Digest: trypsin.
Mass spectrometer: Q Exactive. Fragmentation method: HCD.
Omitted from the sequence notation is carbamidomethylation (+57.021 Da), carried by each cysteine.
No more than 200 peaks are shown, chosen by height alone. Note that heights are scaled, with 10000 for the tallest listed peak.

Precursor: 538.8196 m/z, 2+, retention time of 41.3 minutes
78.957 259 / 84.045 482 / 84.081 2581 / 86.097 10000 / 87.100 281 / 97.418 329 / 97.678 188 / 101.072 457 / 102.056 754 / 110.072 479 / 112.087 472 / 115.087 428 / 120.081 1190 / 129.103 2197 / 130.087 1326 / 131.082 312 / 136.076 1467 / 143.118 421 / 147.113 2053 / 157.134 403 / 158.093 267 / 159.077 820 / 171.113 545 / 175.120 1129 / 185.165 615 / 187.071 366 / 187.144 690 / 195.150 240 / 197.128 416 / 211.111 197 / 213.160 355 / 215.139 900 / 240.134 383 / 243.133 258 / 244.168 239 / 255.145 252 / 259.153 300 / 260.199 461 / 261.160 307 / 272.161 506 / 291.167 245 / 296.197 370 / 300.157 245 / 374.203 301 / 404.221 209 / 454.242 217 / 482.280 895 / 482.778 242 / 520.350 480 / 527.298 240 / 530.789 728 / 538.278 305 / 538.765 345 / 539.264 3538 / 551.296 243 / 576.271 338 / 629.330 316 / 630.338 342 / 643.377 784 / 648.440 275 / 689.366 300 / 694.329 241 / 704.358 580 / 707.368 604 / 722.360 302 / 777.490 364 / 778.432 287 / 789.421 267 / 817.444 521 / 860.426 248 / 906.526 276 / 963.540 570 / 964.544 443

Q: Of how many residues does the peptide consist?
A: It contains 9 residues.

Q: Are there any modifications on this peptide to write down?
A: Modifications to report: none.

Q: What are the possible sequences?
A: LGEEKFLLK, probability 99%

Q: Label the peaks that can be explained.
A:
y1 +K: 147.113
y2 +L: 260.199
y4 +FL: 520.350
y5 +K: 648.440
y6 +E: 777.490
y7 +E: 906.526
y8 +G: 963.540
y8²⁺: 482.280
b2 +LG: 171.113
b3 +E: 300.157
b6 +EKF: 704.358
b7 +L: 817.444
y1-H2O: 129.103
y1-NH3: 130.087
a2: 143.118
a3: 272.161
int GE-CO: 159.077
int GE: 187.071
int FL: 261.160
imm E-H2O: 84.045
imm K-NH3: 84.081
imm L/I: 86.097
imm E: 102.056
imm F: 120.081
imm L/I M+1: 87.100
y8²⁺ M+1: 482.778
y8 M+1: 964.544

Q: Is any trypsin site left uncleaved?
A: Number missed: 1, directly after K5.

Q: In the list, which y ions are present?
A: y1, y2, y4, y5, y6, y7 and y8.

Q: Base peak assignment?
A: mz=86.097; ion=imm L/I; description=the immonium ion of leucine or isoleucine